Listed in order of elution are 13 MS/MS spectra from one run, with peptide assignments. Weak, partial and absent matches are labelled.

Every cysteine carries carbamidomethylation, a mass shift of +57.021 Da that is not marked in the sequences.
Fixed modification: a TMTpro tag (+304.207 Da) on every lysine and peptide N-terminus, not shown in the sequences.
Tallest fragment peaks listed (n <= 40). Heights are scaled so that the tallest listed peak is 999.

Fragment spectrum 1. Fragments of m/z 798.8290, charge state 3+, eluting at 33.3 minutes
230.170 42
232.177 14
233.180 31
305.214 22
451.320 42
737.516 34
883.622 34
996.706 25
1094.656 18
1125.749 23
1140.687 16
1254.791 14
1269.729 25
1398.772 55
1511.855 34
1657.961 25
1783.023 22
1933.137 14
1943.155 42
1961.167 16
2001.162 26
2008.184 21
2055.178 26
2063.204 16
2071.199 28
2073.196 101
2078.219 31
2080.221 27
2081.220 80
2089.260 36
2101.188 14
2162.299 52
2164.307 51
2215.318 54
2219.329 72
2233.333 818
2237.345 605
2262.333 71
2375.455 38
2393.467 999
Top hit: KSSTQEEIKK (prob. 0.90)
Bonds covered: 6 of 9; Neutral mass: 2393.465 Da; Residues the ladder does not order: S2-Q5
Ion assignments:
m/z 305.214: whole tag
m/z 451.320: y1
m/z 737.516: b1
m/z 883.622: y2
m/z 996.706: y3
m/z 1125.749: y4
m/z 1140.687: b5
m/z 1254.791: y5
m/z 1269.729: b6
m/z 1398.772: b7
m/z 1511.855: b8
m/z 1657.961: y9

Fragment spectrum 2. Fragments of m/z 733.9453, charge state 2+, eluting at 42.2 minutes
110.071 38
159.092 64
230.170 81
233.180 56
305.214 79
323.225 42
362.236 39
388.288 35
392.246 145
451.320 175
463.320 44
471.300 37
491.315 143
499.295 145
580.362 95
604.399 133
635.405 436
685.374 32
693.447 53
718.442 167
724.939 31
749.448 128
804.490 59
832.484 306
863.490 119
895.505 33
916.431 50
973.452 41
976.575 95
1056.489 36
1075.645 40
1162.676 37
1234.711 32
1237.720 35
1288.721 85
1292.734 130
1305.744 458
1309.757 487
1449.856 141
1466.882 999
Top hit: SVLNNPSK (prob. 0.99)
Bonds covered: 6 of 7; Neutral mass: 1465.876 Da; Residues the ladder does not order: P6-S7
Ion assignments:
m/z 305.214: whole tag
m/z 392.246: b1
m/z 451.320: y1
m/z 463.320: a2
m/z 491.315: b2
m/z 604.399: b3
m/z 635.405: y3
m/z 718.442: b4
m/z 724.939: prec-H2O 2+
m/z 749.448: y4
m/z 804.490: a5
m/z 832.484: b5
m/z 863.490: y5
m/z 976.575: y6
m/z 1075.645: y7
m/z 1466.882: prec

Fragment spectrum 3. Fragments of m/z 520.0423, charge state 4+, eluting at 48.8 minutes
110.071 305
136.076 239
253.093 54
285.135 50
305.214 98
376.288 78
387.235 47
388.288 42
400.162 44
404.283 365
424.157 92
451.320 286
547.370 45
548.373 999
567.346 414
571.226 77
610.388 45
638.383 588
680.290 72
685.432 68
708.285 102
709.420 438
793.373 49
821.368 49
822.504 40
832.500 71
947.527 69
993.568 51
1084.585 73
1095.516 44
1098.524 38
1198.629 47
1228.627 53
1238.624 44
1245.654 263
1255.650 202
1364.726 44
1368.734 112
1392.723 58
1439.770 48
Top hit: VYAALGNHDFHPK (prob. 0.99)
Bonds covered: 12 of 12; Neutral mass: 2076.140 Da; Residues the ladder does not order: none
Ion assignments:
m/z 110.071: Imm-H
m/z 136.076: Imm-Y
m/z 253.093: internal-HD
m/z 285.135: internal-FH
m/z 305.214: whole tag
m/z 376.288: a1
m/z 400.162: internal-HDF
m/z 404.283: b1
m/z 424.157: internal-GNHD
m/z 451.320: y1
m/z 548.373: y2
m/z 567.346: b2
m/z 610.388: a3
m/z 638.383: b3
m/z 685.432: y3
m/z 709.420: b4
m/z 822.504: b5
m/z 832.500: y4
m/z 947.527: y5
m/z 993.568: b7
m/z 1084.585: y6
m/z 1198.629: y7
m/z 1228.627: b9-NH3
m/z 1238.624: y8-NH3
m/z 1245.654: b9
m/z 1255.650: y8
m/z 1364.726: a10
m/z 1368.734: y9
m/z 1392.723: b10
m/z 1439.770: y10

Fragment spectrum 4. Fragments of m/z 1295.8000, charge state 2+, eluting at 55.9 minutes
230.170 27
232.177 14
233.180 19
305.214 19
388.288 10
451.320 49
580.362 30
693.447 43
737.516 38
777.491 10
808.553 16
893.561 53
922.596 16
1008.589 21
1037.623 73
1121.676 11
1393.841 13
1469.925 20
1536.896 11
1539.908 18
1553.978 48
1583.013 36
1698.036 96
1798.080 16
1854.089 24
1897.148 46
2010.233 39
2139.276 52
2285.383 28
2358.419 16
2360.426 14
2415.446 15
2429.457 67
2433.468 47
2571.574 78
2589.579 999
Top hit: KANDKLDTVLEK (prob. 0.99)
Bonds covered: 10 of 11; Neutral mass: 2589.585 Da; Residues the ladder does not order: T8-V9
Ion assignments:
m/z 305.214: whole tag
m/z 451.320: y1
m/z 580.362: y2
m/z 693.447: y3
m/z 737.516: b1
m/z 777.491: y8 2+
m/z 808.553: b2
m/z 893.561: y5
m/z 922.596: b3
m/z 1008.589: y6
m/z 1037.623: b4
m/z 1121.676: y7
m/z 1469.925: b5
m/z 1553.978: y8
m/z 1583.013: b6
m/z 1698.036: b7
m/z 1854.089: y11

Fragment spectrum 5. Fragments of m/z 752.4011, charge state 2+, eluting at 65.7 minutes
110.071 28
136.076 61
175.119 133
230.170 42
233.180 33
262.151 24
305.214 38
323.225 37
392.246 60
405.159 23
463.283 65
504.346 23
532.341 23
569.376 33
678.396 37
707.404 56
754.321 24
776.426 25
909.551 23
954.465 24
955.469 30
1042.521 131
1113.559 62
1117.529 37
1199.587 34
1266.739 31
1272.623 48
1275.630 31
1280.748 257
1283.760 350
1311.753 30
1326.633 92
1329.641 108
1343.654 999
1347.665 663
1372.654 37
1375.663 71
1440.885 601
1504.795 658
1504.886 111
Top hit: SAPFCSYVLR (prob. 0.90)
Bonds covered: 6 of 9; Neutral mass: 1502.788 Da; Residues the ladder does not order: P3-F4, C5-S6, V8-L9
Ion assignments:
m/z 136.076: Imm-Y
m/z 175.119: y1
m/z 305.214: whole tag
m/z 392.246: b1
m/z 463.283: b2
m/z 532.341: a3
m/z 707.404: b4
m/z 954.465: b6
m/z 1117.529: b7

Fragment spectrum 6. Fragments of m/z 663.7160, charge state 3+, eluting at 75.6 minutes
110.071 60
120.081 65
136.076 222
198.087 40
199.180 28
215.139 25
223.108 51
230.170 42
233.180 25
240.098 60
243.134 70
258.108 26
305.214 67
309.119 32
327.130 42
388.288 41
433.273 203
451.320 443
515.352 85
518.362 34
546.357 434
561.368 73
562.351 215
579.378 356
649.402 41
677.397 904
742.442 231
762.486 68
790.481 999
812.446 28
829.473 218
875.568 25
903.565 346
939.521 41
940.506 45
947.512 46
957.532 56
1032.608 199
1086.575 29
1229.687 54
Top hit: QIMLLEQSYQK (prob. 0.99)
Bonds covered: 10 of 10; Neutral mass: 1988.126 Da; Residues the ladder does not order: none
Ion assignments:
m/z 136.076: Imm-Y
m/z 215.139: internal-LE-CO
m/z 240.098: internal-EQ-H2O
m/z 243.134: internal-LE
m/z 258.108: internal-EQ
m/z 305.214: whole tag
m/z 433.273: b1
m/z 451.320: y1
m/z 518.362: a2
m/z 546.357: b2
m/z 561.368: y2-H2O
m/z 562.351: y2-NH3
m/z 579.378: y2
m/z 649.402: a3
m/z 677.397: b3
m/z 742.442: y3
m/z 762.486: a4
m/z 790.481: b4
m/z 812.446: y4-NH3
m/z 829.473: y4
m/z 875.568: a5
m/z 903.565: b5
m/z 939.521: y5-H2O
m/z 940.506: y5-NH3
m/z 957.532: y5
m/z 1032.608: b6
m/z 1086.575: y6
m/z 1229.687: b8-H2O

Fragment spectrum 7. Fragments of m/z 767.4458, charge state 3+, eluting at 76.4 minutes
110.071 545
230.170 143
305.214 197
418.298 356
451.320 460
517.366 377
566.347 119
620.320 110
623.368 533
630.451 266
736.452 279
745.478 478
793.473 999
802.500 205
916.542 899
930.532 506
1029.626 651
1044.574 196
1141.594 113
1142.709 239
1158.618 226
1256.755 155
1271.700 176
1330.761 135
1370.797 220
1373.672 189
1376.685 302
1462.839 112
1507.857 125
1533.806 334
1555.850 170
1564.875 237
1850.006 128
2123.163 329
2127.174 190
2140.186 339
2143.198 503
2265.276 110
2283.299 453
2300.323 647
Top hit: LVLDGNLLNNHGLGDK (prob. 0.99)
Bonds covered: 15 of 15; Neutral mass: 2299.316 Da; Residues the ladder does not order: none
Ion assignments:
m/z 110.071: Imm-H
m/z 305.214: whole tag
m/z 418.298: b1
m/z 451.320: y1
m/z 517.366: b2
m/z 566.347: y2
m/z 623.368: y3
m/z 630.451: b3
m/z 736.452: y4
m/z 745.478: b4
m/z 793.473: y5
m/z 802.500: b5
m/z 916.542: b6
m/z 930.532: y6
m/z 1029.626: b7
m/z 1044.574: y7
m/z 1141.594: y8-NH3
m/z 1142.709: b8
m/z 1158.618: y8
m/z 1256.755: b9
m/z 1271.700: y9
m/z 1370.797: b10
m/z 1507.857: b11
m/z 1555.850: y12
m/z 1564.875: b12
m/z 1850.006: b15
m/z 2300.323: prec

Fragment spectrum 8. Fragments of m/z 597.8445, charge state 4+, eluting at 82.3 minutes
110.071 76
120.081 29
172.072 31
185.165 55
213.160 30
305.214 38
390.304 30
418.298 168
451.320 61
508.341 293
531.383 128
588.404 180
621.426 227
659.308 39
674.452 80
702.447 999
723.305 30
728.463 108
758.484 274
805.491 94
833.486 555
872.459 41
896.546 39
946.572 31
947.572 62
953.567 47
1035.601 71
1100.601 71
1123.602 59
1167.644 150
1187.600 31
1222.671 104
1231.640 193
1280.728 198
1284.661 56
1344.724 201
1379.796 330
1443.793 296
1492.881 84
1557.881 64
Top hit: LLGNMIVIM[Oxidation]MGHHLGK (prob. 0.55); LLGNMIVIMM[Oxidation]GHHLGK (prob. 0.45)
Same sequence; the site is what is uncertain.
Neutral mass: 2387.349 Da
Ion assignments under the best match:
m/z 110.071: Imm-H
m/z 172.072: internal-GN
m/z 185.165: internal-IV-CO
m/z 213.160: internal-IV
m/z 305.214: whole tag
m/z 390.304: a1
m/z 418.298: b1
m/z 451.320: y1
m/z 508.341: y2
m/z 531.383: b2
m/z 588.404: b3
m/z 621.426: y3
m/z 674.452: a4
m/z 702.447: b4
m/z 758.484: y4
m/z 805.491: a5
m/z 833.486: b5
m/z 946.572: b6

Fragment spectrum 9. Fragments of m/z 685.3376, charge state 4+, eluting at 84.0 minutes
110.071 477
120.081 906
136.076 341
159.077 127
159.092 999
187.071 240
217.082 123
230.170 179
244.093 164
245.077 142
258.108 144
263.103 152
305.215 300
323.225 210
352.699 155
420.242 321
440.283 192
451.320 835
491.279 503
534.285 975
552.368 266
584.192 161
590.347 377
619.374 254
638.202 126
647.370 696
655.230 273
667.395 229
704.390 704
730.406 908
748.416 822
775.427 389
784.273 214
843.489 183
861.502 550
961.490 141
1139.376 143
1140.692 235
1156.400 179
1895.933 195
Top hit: GEVNAADAFDIGSFDEEDTK (prob. 0.90)
Bonds covered: 8 of 19; Neutral mass: 2737.321 Da; Residues the ladder does not order: G1-E2, A6-D7, A8-E17
Ion assignments:
m/z 120.081: Imm-F
m/z 258.108: internal-AAD
m/z 305.215: whole tag
m/z 451.320: y1
m/z 491.279: b2
m/z 552.368: y2
m/z 590.347: b3
m/z 667.395: y3
m/z 704.390: b4
m/z 775.427: b5
m/z 961.490: b7

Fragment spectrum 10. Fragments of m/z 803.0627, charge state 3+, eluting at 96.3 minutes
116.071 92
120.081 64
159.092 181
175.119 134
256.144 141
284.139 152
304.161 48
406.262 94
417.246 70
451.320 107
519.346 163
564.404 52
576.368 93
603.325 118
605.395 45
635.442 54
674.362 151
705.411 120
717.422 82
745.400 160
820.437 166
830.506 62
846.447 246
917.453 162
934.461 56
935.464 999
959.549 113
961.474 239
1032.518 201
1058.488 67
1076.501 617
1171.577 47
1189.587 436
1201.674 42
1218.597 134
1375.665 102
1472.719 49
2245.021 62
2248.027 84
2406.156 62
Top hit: TLGEDDPWLDDTAAWIER (prob. 0.99)
Bonds covered: 17 of 17; Neutral mass: 2406.166 Da; Residues the ladder does not order: none
Ion assignments:
m/z 159.092: Imm-W
m/z 175.119: y1
m/z 256.144: internal-PW-CO
m/z 284.139: internal-PW
m/z 304.161: y2
m/z 406.262: b1
m/z 417.246: y3
m/z 519.346: b2
m/z 576.368: b3
m/z 603.325: y4
m/z 674.362: y5
m/z 705.411: b4
m/z 745.400: y6
m/z 820.437: b5
m/z 846.447: y7
m/z 917.453: b6-H2O
m/z 935.464: b6
m/z 961.474: y8
m/z 1032.518: b7
m/z 1058.488: y9-H2O
m/z 1076.501: y9
m/z 1171.577: y10-H2O
m/z 1189.587: y10
m/z 1218.597: b8
m/z 1375.665: y11
m/z 1472.719: y12

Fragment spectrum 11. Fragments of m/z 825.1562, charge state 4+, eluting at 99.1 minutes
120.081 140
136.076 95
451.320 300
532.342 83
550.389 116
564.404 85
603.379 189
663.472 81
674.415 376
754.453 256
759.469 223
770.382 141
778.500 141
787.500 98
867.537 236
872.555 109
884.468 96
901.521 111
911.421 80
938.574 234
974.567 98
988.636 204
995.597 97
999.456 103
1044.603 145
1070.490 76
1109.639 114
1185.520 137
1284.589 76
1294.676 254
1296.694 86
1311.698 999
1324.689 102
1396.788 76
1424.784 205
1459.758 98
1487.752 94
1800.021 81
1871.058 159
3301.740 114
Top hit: VQAALDAALQDEDEIQVDASSFESTANR (prob. 0.60); none of these (prob. 0.40)
Neutral mass: 3296.596 Da
Ion assignments:
m/z 120.081: Imm-F
m/z 532.342: b2
m/z 603.379: b3
m/z 674.415: b4
m/z 787.500: b5
m/z 911.421: y8
m/z 1044.603: b8

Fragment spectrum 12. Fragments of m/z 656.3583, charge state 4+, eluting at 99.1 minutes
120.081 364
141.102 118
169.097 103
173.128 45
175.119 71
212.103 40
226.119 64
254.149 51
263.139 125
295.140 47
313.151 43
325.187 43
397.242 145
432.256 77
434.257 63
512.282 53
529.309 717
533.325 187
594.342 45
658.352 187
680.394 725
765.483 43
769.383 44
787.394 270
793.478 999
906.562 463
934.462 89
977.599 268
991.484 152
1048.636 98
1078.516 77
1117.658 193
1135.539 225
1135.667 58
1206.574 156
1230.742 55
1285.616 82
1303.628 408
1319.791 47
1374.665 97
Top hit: EVFLLAASIAPAGSGFEEPGTVR (prob. 0.99)
Bonds covered: 20 of 22; Neutral mass: 2621.404 Da; Residues the ladder does not order: G20-V22
Ion assignments:
m/z 120.081: Imm-F
m/z 141.102: internal-AP-CO
m/z 169.097: internal-AP
m/z 175.119: y1
m/z 226.119: internal-PAG
m/z 313.151: internal-PAGS
m/z 432.256: y4
m/z 434.257: b1
m/z 512.282: y5-NH3
m/z 529.309: y5
m/z 533.325: b2
m/z 658.352: y6
m/z 680.394: b3
m/z 765.483: a4
m/z 769.383: y7-H2O
m/z 787.394: y7
m/z 793.478: b4
m/z 906.562: b5
m/z 934.462: y8
m/z 977.599: b6
m/z 991.484: y9
m/z 1048.636: b7
m/z 1078.516: y10
m/z 1117.658: b8-H2O
m/z 1135.539: y11
m/z 1135.667: b8
m/z 1206.574: y12
m/z 1230.742: b9-H2O
m/z 1285.616: y13-H2O
m/z 1303.628: y13
m/z 1319.791: b10
m/z 1374.665: y14

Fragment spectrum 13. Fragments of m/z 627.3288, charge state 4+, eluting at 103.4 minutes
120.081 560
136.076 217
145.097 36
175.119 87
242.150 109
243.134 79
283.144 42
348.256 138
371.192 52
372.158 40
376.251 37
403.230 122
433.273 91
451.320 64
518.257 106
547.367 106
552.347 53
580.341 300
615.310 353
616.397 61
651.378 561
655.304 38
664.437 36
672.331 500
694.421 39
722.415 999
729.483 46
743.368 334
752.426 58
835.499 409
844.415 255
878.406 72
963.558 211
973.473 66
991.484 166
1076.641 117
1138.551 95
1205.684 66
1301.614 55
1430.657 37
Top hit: AGFAALQLEYFFTAGPDEVR (prob. 0.99)
Bonds covered: 18 of 19; Neutral mass: 2505.286 Da; Residues the ladder does not order: E18-V19
Ion assignments:
m/z 120.081: Imm-F
m/z 136.076: Imm-Y
m/z 175.119: y1
m/z 242.150: internal-LQ
m/z 243.134: internal-LE
m/z 348.256: a1
m/z 371.192: internal-QLE
m/z 376.251: b1
m/z 403.230: y3
m/z 433.273: b2
m/z 518.257: y4
m/z 552.347: a3
m/z 580.341: b3
m/z 615.310: y5
m/z 651.378: b4
m/z 655.304: y6-NH3
m/z 672.331: y6
m/z 694.421: a5
m/z 722.415: b5
m/z 743.368: y7
m/z 835.499: b6
m/z 844.415: y8
m/z 963.558: b7
m/z 973.473: y9-H2O
m/z 991.484: y9
m/z 1076.641: b8
m/z 1138.551: y10
m/z 1205.684: b9
m/z 1301.614: y11
m/z 1430.657: y12

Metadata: The analysed material came from Rattus norvegicus. The sample: material: hippocampus; time: aged (70 weeks old at start); tmt mix: ethanol gavage and water gavage rats; fraction: 11. For digestion, trypsin was used. Run on Q Exactive HF.